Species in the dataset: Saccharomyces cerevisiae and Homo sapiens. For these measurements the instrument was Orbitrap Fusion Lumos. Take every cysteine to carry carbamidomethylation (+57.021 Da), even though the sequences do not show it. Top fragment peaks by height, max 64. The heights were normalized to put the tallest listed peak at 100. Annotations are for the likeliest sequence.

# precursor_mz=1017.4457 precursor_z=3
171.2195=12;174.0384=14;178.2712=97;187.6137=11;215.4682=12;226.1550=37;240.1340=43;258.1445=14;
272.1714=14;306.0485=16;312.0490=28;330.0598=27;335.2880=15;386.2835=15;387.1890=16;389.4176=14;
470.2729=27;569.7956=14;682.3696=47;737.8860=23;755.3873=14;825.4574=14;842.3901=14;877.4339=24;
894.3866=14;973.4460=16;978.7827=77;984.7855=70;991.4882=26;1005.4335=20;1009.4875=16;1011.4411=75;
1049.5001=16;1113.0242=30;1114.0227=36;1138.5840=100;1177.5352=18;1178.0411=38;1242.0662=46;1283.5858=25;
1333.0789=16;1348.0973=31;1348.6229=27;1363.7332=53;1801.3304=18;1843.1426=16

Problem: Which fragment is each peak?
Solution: 272.1714 = y2 +PR | 470.2729 = y4 +PT | 825.4574 = y7 +NLQ | 1138.5840 = y10 +PSE | 569.7956 = y10 2+ | 1363.7332 = y12 +PK | 682.3696 = y12 2+ | 1113.0242 = y19 2+ | 1177.5352 = y20 2+ +E | 1242.0662 = y21 2+ +E | 258.1445 = b2 +EK | 387.1890 = b3 +E | 737.8860 = y13-H2O 2+ | 1283.5858 = y22-H3PO4 2+ | 1348.0973 = y23-H3PO4 2+ | 240.1340 = b2-H2O | 984.7855 = p-H3PO4 3+ | 1011.4411 = p-H2O 3+ | 226.1550 = internal PK | 1178.0411 = y20 2+ isotope

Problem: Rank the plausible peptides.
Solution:
- EKET(+79.97)EEEDVEMEEPKPSENLQPTPR (99%)

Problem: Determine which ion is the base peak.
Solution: Peak at m/z 1138.5840, assigned y10: the last 10 residues (PSENLQPTPR), charge 1+.